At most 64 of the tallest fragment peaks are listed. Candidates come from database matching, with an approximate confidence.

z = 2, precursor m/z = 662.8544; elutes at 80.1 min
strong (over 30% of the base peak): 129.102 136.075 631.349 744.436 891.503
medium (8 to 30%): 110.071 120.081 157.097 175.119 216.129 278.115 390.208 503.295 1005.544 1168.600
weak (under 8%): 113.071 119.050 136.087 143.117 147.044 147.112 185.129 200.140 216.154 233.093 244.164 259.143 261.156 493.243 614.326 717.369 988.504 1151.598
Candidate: GVYNFLQLSQR
Estimated probability: 0.99
Runners-up: none
Mods: none
Chemical formula: C60H93N17O17
Calculated mass: 1323.6935 Da
Cleavages seen: 8 of 10
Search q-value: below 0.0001
Source protein: Replication restart protein PriA (priA, A0AAX1JZV9)
Position in protein: 430-440
Protein's organism: Streptococcus mutans
Precursor neutral mass: 1323.694 Da
Stretches of unproven order: G1-V2, S9-Q10
Annotation:
- 175.119: y1 +R
- 390.208: y3 +SQ
- 503.295: y4 +L
- 631.349: y5 +Q
- 744.436: y6 +L
- 891.503: y7 +F
- 1005.544: y8 +N
- 1168.600: y9 +Y
- 157.097: b2 +GV
- 614.326: y5-NH3
- 988.504: y8-NH3
- 129.102: a2
- 278.115: internal YN
- 120.081: imm. F
- 136.075: imm. Y

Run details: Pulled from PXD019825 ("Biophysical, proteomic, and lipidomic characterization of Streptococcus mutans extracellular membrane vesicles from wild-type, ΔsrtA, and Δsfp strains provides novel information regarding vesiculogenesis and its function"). The sample was taken from Streptococcus mutans serotype C. Sample conditions: material: cytoplasmic membrane; medium: Terleckyj defined medium; genotype: srtA deletion. The sample was digested using trypsin. For these measurements the instrument was Q Exactive HF.